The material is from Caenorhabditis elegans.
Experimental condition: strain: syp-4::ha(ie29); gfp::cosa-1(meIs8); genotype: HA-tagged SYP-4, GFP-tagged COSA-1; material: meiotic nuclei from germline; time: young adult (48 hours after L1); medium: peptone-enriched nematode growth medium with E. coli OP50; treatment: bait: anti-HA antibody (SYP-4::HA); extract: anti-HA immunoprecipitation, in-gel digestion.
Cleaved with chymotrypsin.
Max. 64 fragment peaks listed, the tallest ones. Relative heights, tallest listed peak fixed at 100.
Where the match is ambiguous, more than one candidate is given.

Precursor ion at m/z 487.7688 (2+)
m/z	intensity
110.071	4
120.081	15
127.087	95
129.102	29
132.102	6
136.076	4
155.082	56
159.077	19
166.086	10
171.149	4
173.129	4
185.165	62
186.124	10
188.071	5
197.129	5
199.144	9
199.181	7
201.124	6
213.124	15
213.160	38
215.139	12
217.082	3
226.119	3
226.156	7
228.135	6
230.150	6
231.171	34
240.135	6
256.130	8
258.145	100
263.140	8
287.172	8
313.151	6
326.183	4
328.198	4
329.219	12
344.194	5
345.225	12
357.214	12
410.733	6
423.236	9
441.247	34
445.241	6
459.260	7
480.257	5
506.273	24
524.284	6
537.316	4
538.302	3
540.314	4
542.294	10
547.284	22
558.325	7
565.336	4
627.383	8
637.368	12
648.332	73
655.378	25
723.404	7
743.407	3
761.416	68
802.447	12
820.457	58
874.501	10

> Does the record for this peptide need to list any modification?
No, none.

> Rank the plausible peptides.
* GPPGTGKTLF | high, 99%

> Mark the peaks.
- immonium F, 120.081
- a2+, 127.087
- b2+, 155.082
- y1+, 166.086
- internal PGT, 256.130
- internal TGK, 287.172
- internal PGTG, 313.151
- internal GTGK, 344.194
- y8++, 410.733
- internal PGTGK, 441.247
- y9++, 459.260
- internal PPGTGK, 538.302
- internal PGTGKT, 542.294
- y5+, 565.336
- y7+, 723.404
- y8-H2O+, 802.447
- y8+, 820.457

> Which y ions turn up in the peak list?
y1, y5, y7, y8 and y9.